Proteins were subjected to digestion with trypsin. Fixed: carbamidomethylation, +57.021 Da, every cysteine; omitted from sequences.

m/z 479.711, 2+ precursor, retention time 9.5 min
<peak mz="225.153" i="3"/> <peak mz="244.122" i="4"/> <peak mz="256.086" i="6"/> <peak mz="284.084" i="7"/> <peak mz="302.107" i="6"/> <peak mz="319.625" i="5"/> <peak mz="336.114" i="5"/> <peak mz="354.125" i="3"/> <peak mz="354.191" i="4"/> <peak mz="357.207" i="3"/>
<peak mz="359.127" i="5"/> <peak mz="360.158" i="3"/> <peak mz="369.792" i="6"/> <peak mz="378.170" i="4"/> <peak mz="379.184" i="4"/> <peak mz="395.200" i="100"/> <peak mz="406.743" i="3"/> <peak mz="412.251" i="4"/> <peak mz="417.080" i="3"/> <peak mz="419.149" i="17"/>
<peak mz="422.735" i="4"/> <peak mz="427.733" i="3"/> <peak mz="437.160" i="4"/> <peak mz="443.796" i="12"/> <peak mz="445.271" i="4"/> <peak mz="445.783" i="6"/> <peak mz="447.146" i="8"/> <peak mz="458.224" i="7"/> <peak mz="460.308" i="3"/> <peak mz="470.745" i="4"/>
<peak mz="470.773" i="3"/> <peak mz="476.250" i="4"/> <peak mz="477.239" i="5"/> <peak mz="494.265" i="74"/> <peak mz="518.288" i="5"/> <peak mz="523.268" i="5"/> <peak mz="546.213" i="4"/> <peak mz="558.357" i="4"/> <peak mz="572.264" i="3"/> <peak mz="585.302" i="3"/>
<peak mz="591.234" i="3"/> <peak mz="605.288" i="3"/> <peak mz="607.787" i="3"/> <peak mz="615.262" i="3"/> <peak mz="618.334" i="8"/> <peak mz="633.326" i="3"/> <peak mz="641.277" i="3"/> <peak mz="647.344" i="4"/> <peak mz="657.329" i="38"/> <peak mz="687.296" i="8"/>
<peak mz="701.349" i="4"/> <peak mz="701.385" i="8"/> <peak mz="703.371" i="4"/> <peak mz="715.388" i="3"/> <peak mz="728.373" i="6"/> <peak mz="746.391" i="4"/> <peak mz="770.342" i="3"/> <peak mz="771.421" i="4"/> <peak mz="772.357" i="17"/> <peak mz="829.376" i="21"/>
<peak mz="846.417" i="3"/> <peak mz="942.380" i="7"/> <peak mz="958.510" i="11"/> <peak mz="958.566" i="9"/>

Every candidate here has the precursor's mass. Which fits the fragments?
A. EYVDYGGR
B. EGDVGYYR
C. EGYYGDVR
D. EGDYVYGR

Best fit: D
Matched b and y ions by option: 1 for A, 3 for B, 2 for C and 5 for D.

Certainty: 0.99
Peaks accounted for:
y3: 395.200
y4: 494.265
y5: 657.329
y6: 772.357
y7: 829.376
y3-NH3: 378.170
y4-NH3: 477.239
b3-H2O: 284.084
b4-H2O: 447.146
b5-H2O: 546.213
int(GDY): 336.114